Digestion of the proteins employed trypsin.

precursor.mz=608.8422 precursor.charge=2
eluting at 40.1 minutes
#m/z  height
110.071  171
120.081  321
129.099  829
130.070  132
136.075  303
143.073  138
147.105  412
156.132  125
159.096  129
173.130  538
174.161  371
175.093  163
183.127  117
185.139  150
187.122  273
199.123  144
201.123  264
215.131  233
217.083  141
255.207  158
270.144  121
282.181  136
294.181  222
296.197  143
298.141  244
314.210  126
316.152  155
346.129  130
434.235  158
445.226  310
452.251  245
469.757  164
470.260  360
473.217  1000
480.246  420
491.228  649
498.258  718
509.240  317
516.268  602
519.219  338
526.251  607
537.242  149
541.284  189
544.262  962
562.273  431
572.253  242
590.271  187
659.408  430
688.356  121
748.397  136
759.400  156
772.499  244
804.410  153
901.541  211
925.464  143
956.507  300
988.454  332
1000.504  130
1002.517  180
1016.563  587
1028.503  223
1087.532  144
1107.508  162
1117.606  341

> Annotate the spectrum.
y6: 659.41
y7: 772.50
y8: 901.54
y9: 1016.56
y10: 1117.61
b2: 201.12
b3: 316.15
b3-18: 298.14
a2: 173.13

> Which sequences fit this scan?
1) VTDELAQSLLK - 99%

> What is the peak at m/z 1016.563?
The ion observed at m/z 1016.563 is y9. It represents the last 9 residues (DELAQSLLK), charge 1+.

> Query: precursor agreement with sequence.
By calculation the m/z is 608.8428, which means an error of -1.0 ppm.

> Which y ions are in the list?
y6, y7, y8, y9 and y10.